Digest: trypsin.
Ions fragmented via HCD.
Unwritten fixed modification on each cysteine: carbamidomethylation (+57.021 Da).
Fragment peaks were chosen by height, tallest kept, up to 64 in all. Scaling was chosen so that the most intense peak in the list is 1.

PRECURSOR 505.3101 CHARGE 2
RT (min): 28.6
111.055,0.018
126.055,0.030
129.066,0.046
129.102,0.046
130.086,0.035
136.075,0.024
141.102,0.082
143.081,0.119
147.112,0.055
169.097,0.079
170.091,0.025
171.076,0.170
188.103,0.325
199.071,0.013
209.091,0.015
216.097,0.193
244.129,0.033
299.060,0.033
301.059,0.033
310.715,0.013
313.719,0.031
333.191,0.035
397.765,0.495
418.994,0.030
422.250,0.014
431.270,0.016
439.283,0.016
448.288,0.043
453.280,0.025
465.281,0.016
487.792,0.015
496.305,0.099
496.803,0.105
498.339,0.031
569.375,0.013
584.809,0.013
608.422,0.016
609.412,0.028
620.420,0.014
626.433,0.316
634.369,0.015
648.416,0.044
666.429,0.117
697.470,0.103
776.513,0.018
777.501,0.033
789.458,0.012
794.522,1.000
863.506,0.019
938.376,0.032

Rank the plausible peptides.
NTPAPRLLK, probability 0.99

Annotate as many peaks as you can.
147.112	y1+
626.433	y5+
313.719	y5++
697.470	y6+
794.522	y7+
397.765	y7++
448.288	y8++
216.097	b2+
863.506	b8+
129.102	y1-H2O+
130.086	y1-NH3+
609.412	y5-NH3+
777.501	y7-NH3+
439.283	y8-H2O++
199.071	b2-NH3+
188.103	a2+
496.305	parent-H2O++
141.102	int. PA-CO
169.097	int. PA
422.250	int. PAPR
648.416	int. PAPRLL
496.803	parent-H2O++ M+1

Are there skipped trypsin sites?
missed=1; after R6.

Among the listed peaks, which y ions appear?
y1, y5, y6, y7 and y8.

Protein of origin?
Sulfotransferase 1A2 (SULT1A2, P50226), residues 98 to 106.

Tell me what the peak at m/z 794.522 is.
Ion y7+ is the peak at m/z 794.522: the last 7 residues (PAPRLLK), charge 1+.